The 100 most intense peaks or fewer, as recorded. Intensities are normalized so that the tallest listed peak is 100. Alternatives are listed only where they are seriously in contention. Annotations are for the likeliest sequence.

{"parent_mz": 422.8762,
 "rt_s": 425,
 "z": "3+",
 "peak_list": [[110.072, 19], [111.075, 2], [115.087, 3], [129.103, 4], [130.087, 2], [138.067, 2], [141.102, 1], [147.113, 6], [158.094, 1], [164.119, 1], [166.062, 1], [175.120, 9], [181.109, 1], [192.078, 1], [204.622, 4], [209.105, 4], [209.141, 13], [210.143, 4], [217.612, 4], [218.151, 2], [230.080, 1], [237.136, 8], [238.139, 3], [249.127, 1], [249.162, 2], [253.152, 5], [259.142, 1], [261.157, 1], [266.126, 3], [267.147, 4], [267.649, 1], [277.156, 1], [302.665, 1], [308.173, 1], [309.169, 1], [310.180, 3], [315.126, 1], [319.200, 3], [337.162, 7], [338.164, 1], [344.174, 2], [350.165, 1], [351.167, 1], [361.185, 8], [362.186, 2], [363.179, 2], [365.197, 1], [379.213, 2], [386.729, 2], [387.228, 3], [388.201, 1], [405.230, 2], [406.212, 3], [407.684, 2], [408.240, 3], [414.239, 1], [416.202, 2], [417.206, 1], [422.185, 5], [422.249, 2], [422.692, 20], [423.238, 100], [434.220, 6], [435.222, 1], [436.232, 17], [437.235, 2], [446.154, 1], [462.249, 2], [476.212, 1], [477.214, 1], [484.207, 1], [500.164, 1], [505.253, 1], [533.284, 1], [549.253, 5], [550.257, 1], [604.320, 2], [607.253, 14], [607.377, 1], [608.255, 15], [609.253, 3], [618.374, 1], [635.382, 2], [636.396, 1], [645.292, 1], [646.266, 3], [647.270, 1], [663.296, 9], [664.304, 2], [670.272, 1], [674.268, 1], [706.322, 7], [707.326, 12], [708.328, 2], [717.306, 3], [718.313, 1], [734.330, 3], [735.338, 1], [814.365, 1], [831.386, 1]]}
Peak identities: 147.113 [y(1) +K]; 218.151 [y(2) +A]; 319.200 [y(3) +T]; 434.220 [y(4) +D]; 217.612 [y(4)^2]; 549.253 [y(5) +D]; 663.296 [y(6) +N]; 734.330 [y(7) +A]; 831.386 [y(8) +P]; 416.202 [y(8)^2]; 266.126 [b(3) +AGH]; 337.162 [b(4) +A]; 436.232 [b(5) +V]; 533.284 [b(6) +P]; 267.147 [b(6)^2]; 604.320 [b(7) +A]; 302.665 [b(7)^2]; 129.103 [y(1)-H2O]; 130.087 [y(1)-NH3]; 209.105 [y(4)-NH3^2]; 645.292 [y(6)-H2O]; 646.266 [y(6)-NH3]; 717.306 [y(7)-NH3]; 814.365 [y(8)-NH3]; 407.684 [y(8)-NH3^2]; 309.169 [a(4)]; 230.080 [internal ND]; 308.173 [internal HAV]; 365.197 [internal GHAV]; 446.154 [internal NDDT]; 110.072 [imm H]; 111.075 [imm H+i]; 267.649 [b(6)^2+i]; 338.164 [b(4)+i]; 435.222 [y(4)+i]; 437.235 [b(5)+i]; 550.257 [y(5)+i]; 647.270 [y(6)-NH3+i]; 664.304 [y(6)+i]; 718.313 [y(7)-NH3+i]; 735.338 [y(7)+i]
Assignment: AGHAVPANDDTAK
Estimated confidence: 0.98
Modifications: none | Calculated monoisotopic mass: 1265.6000 Da | Precursor error: +5.3 ppm | Observed mass: 1265.607 Da
Probably co-isolated: HVMDGER (2+, m/z 422.19): 175.120 [y(1)]; 237.136 [b(2)]; 361.185 [y(3)]; 476.212 [y(4)]; 607.253 [y(5)]; 706.322 [y(6)]

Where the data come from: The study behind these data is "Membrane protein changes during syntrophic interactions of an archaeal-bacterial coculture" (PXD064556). Organisms in this study: Nitratidesulfovibrio vulgaris str. Hildenborough and Methanococcus maripaludis S2. Sample details: material: whole cells; medium: CCMA medium, anaerobic, 37 °C; time: stationary phase. The protease used was trypsin. The mass spectrometer used was Orbitrap Exploris 480, with HCD as the fragmentation method.